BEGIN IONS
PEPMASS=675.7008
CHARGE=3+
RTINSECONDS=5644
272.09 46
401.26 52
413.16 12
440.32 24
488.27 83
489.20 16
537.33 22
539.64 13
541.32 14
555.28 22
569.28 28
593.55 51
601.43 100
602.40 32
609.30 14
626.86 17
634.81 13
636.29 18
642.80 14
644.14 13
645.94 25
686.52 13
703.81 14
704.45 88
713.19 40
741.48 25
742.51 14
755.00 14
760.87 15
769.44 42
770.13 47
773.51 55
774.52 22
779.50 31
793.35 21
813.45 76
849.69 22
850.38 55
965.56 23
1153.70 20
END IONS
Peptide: AAALLDVSPVTDVTAISEPR
Confidence: almost certain, 99%
Chemical formula: C88H149N23O31 | Mass error: +0.8 ppm | Intensity explained: 59% | Measured neutral mass: 2024.081 Da | Residues the ladder does not order: A1-L4, P9-D12, T14-A15, P19-R20
Fragment annotation: 601.43 is y5+, 488.27 is y4+, 773.51 is y7+, 850.38 is y16++, 401.26 is y3+, 272.09 is y2+, 769.44 is b16++, 713.19 is b15++, 602.40 is y5+ iso1, 741.48 is b8+, 440.32 is b5+, 555.28 is b6+, 537.33 is b6-H2O+, 774.52 is y7+ iso1, 793.35 is y15++, 1153.70 is b12+, 636.29 is b7-H2O+, 626.86 is b13++, 489.20 is y4+ iso1, 742.51 is b8+ iso1, 642.80 is y12++, 686.52 is y13++

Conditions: Species in the dataset: Triticum aestivum and [Pennisetum] glaucum subsp. monodii. Experimental condition: extract: total protein, SDS-PAGE pre-fractionated, in-gel tryptic digest. The peptides result from digestion with trypsin. The instrument in this experiment was LTQ Orbitrap Elite; ions were fragmented by CID. Fragment m/z values are accurate only to about 0.5.